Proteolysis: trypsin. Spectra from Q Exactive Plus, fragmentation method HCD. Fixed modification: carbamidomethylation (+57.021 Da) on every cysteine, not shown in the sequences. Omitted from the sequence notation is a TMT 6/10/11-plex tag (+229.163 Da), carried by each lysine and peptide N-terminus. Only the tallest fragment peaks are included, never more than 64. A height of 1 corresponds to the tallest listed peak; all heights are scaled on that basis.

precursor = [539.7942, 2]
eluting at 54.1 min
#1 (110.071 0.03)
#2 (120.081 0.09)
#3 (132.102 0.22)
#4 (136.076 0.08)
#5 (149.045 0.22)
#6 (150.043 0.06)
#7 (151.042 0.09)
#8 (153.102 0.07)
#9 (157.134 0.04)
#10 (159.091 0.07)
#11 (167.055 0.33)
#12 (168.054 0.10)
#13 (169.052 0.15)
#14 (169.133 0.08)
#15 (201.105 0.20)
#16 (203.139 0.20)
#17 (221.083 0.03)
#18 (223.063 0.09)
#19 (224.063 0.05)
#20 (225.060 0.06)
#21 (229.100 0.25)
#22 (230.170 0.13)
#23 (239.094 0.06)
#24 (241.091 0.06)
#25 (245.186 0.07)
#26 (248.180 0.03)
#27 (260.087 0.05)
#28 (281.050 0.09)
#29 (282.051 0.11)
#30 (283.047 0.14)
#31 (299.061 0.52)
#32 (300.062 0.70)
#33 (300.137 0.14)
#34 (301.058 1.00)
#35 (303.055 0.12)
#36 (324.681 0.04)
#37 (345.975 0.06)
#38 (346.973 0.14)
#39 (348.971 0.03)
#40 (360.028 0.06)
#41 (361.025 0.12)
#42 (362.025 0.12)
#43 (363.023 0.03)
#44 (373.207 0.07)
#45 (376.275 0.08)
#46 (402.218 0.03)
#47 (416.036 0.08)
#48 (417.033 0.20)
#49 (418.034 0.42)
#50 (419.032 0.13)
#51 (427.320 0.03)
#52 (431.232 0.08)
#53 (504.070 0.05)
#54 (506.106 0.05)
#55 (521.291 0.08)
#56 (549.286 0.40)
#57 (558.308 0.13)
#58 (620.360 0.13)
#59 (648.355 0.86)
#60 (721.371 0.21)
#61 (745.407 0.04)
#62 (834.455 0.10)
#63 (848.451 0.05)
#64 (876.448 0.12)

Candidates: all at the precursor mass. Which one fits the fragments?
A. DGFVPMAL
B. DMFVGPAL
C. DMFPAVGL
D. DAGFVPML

The answer is A.

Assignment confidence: confident
Marked peaks: 648.355 [b4]; 549.286 [b3]; 132.102 [y1]; 203.139 [y2]; 300.137 [internal PMA]; 620.360 [a4]; 230.170 [whole tag]; 876.448 [b6]; 120.081 [F immonium]; 521.291 [a3]; 431.232 [y4]; 848.451 [a6]; 745.407 [b5]; 402.218 [b2]